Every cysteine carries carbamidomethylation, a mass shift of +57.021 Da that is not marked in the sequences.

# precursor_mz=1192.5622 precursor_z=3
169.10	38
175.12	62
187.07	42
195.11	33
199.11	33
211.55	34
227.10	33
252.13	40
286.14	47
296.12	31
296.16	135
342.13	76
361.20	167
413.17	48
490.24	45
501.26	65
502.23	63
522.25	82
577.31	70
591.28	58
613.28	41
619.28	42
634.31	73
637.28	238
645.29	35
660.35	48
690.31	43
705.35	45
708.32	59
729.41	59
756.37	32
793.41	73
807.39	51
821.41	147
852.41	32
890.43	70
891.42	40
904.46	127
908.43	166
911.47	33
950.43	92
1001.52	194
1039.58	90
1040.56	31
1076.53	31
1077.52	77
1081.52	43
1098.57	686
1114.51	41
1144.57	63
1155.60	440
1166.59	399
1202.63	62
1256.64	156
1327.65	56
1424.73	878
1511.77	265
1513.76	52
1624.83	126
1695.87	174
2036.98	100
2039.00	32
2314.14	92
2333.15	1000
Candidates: {"DAVMDLSFAYMPPTPEDALSPATGPPPFGLEWR": 0.99}
Calculated mass: 3574.6789 Da | Cleavages seen: 19 of 32 | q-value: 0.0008 | Precursor neutral mass: 3574.665 Da | Order taken from the database: D1-A2, M4-L6, S7-A9, Y10-M11, P12-T14, P15-D17, P21-A22, P27-F28, G29-L30
Peak labels: internal PA at 169.10, y1 at 175.12, b2 at 187.07, internal PP at 195.11, internal PT at 199.11, internal PE at 227.10, internal GPP at 252.13, b3 at 286.14, internal PPT at 296.16, internal PED at 342.13, y2 at 361.20, internal PEDA at 413.17, y3 at 490.24, y8^2 at 501.26, internal PPTPE at 522.25, internal PEDALS at 613.28, internal PPTPED at 637.28, b6 at 645.29, y5 at 660.35, y14^2 at 756.37, y7 at 904.46, b9 at 950.43, y8 at 1001.52, y9 at 1098.57, y10 at 1155.60, y22^2 at 1166.59, y11 at 1256.64, y13 at 1424.73, y14 at 1511.77, y28-H2O^2 at 1513.76, y15 at 1624.83, y16 at 1695.87, y19 at 2036.98, y22-H2O at 2314.14

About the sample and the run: Origin (species): Cricetulus griseus. The study asks why mutant Chinese hamster ovary cells (CHO-MG) take up less polyamine and resist the polyamine synthesis inhibitor MGBG. Label-free membrane proteomics compared four biological replicates each of wild-type CHO and CHO-MG cells, alongside genome sequencing and knockdown or complementation of ATP13A3. The sample: strain: CHO cells; material: cells; extract: membrane fraction. The digestion used trypsin. Measured on Q Exactive HF. Fragment peaks have been charge-reduced to 1+ wherever their charge could be determined.